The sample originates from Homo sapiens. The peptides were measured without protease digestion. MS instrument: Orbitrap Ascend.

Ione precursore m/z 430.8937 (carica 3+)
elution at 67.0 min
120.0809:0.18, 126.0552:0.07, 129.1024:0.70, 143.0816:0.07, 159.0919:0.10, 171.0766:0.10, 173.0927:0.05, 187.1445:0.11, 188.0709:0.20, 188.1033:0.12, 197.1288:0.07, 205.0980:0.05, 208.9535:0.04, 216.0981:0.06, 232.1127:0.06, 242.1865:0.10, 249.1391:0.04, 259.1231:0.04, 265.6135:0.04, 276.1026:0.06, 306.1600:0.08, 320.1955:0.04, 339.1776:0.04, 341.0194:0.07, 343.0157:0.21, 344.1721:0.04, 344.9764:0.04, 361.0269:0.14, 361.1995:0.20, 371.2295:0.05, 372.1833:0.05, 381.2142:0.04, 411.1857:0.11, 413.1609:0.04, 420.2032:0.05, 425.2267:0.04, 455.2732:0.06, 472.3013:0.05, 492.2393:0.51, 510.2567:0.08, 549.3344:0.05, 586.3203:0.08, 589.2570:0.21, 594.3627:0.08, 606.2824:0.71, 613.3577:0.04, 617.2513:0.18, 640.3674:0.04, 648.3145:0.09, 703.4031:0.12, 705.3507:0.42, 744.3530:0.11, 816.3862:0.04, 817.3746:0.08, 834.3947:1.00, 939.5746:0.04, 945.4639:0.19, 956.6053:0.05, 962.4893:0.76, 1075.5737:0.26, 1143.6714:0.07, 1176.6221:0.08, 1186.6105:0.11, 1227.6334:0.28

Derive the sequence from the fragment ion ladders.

Precursor m/z 430.8937, charge 3+, neutral mass 1289.659 Da.

y series, read from the C-terminus, starting from water plus a proton (19.018):
y1 205.0980: +186.0802 = W
y2 361.1995: +156.1015 = R
y3 492.2393: +131.0398 = M
y4 606.2824: +114.0431 = N
y5 705.3507: +99.0683 = V
y6 834.3947: +129.0440 = E
y7 962.4893: +128.0946 = K
y8 1075.5737: +113.0844 = L/I
y9 1176.6221: +101.0484 = T
Gap between the last y ion and the whole peptide (MH+): 114.04 = N

b series (read from the N-terminus; start 1.007, a proton):
b2 216.0981: +215.0908 = a gap that may be N + T, or Q + S (this step gives no order)
b ion 586.3203: +370.2222 = a stretch that the mass alone does not identify

The match is NTLKEVNMRW (calculated mass 1289.655 Da). Note that the steps do not separate L from I.

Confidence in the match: high, 99%
Ion assignments:
Imm-W 159.0919
a2 188.1033
y1 205.0980
b2 216.0981
int(LK) 242.1865
y2-NH3 344.1721
y2 361.1995
int(LKE) 371.2295
y3 492.2393
b5 586.3203
y4-NH3 589.2570
y4 606.2824
y5 705.3507
y6-H2O 816.3862
y6-NH3 817.3746
y6 834.3947
y7-NH3 945.4639
y7 962.4893
y8 1075.5737
y9 1176.6221